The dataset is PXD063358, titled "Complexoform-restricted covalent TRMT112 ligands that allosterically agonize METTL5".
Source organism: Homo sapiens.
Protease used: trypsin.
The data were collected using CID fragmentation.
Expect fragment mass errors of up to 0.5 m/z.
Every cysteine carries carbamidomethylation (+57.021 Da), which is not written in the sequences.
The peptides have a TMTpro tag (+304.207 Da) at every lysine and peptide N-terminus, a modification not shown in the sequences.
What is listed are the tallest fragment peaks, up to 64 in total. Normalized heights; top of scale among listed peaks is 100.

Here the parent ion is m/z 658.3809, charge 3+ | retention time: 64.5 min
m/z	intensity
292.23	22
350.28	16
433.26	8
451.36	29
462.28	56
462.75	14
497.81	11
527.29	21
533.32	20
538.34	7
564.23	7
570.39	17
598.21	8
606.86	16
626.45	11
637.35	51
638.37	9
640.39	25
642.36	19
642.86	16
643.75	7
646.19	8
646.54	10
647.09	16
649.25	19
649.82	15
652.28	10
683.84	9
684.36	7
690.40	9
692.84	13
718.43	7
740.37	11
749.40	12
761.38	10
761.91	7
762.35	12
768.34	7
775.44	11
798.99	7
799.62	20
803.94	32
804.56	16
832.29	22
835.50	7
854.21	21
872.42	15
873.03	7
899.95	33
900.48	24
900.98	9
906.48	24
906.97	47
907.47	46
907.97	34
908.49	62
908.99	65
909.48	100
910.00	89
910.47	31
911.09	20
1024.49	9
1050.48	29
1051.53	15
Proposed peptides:
* AKDAAFATLVSDR	0.99
Molecular formula: C75[13C]14H147N19[15N]4O26; Precursor error: -1.5 ppm; Matched intensity: 25%; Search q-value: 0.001; Protein match: Nuclear pore complex protein Nup85 (NUP85, Q9BW27); Protein positions: 493-505; Measured neutral mass: 1972.121 Da; Order taken from the database: A1-D3, S11-D12
Peaks accounted for: 908.49 [y8], 462.28 [b3++], 899.95 [b12++], 1050.48 [y10], 906.48 [b3-NH3], 533.32 [b5++ or y12+++], 642.36 [b7++], 606.86 [b6++], 1051.53 [y10 iso1], 692.84 [b8++], 749.40 [b9++], 497.81 [b4++], 761.38 [y7], 690.40 [y6], 798.99 [b10++]